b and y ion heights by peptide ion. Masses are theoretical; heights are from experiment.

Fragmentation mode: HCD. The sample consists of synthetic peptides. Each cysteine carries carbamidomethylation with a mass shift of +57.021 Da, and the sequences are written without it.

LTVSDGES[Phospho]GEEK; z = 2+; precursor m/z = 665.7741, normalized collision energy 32
147.113 [280] "y1"
215.139 [920] "b2"
276.155 [130] "y2"
462.219 [310] "y4"
629.218 [120] "y5"
815.282 [340] "y7"
930.309 [360] "y8"
1017.341 [1000] "y9"
1116.409 [410] "y10"
1217.457 [140] "y11"

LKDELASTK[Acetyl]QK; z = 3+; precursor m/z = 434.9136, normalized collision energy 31
147.113 [310] "y1"
242.186 [90] "b2"
243.632 [20] "b4++"
273.666 [50] "y4++"
275.171 [250] "y2"
300.174 [60] "b5++"
317.182 [60] "y5++"
357.213 [90] "b3"
445.277 [540] "y3"
486.256 [360] "b4"
546.325 [480] "y4"
595.325 [40] "y10++"
599.340 [250] "b5"
633.357 [1000] "y5"
670.377 [90] "b6"
704.394 [270] "y6"
757.409 [20] "b7"

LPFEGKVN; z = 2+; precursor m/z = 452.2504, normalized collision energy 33
133.061 [170] "y1"
211.144 [120] "b2"
232.129 [60] "y2"
347.182 [40] "y6++"
358.213 [20] "b3"
360.224 [60] "y3"
386.224 [10] "b7++"
395.708 [1000] "y7++"
417.246 [280] "y4"
546.288 [390] "y5"
672.372 [50] "b6"
693.357 [560] "y6"
771.440 [20] "b7"
790.409 [140] "y7"

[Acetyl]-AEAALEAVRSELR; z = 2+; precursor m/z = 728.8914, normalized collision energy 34
175.119 [860] "y1"
243.098 [520] "b2"
288.203 [620] "y2"
314.135 [1000] "b3"
385.172 [800] "b4"
415.746 [410] "y7++"
417.246 [60] "y3"
480.267 [50] "y8++"
498.256 [180] "b5"
504.278 [210] "y4"
536.809 [70] "y9++"
572.328 [80] "y10++"
607.846 [660] "y11++"
627.298 [70] "b6"
672.367 [60] "y12++"
698.336 [80] "b7"
830.484 [50] "y7"
953.505 [70] "b9"
959.527 [50] "y8"
1169.580 [430] "b11"
1282.664 [240] "b12"